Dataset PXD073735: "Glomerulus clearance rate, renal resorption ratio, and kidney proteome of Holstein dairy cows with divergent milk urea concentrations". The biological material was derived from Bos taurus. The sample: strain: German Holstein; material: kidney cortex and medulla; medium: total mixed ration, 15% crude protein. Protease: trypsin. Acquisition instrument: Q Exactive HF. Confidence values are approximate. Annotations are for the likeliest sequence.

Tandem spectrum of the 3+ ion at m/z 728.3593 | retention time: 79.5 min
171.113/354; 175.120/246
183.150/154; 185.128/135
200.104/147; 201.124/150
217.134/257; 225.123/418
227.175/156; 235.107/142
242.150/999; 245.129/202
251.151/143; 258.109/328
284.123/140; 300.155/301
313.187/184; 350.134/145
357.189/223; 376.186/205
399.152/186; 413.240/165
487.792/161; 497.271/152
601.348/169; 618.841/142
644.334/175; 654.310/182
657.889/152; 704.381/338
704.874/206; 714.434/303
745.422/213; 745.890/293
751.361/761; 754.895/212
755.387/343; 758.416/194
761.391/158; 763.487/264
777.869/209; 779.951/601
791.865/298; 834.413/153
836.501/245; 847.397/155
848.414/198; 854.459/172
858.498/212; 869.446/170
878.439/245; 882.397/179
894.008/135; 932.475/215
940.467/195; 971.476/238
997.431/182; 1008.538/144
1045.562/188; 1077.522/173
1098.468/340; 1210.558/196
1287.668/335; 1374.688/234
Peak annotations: 497.271 [y4], 940.467 [y8], 1077.522 [y9], 1287.668 [y11], 644.334 [y11++], 1374.688 [y12], 761.391 [y13++], 878.439 [y15++], 971.476 [y17++], 242.150 [b2], 313.187 [b3], 834.413 [y14-NH3++], 869.446 [y15-H2O++], 225.123 [b2-NH3], 777.869 [b14-NH3++], 258.109 [int(ADA)], 350.134 [int(DAY)]
Best match: IQADAYFSPIHSQLDHLLD - 0.99
Molecular formula: C99H147N25O31
Mass error: -6.1 ppm
Intensity explained: 30%
Cleavages seen: 9 of 18
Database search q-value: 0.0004
Source protein: Adenylosuccinate lyase (ADSL, A3KN12)
Protein positions: 433-451
Species: Bos taurus
Specificity: one end was not made by the enzyme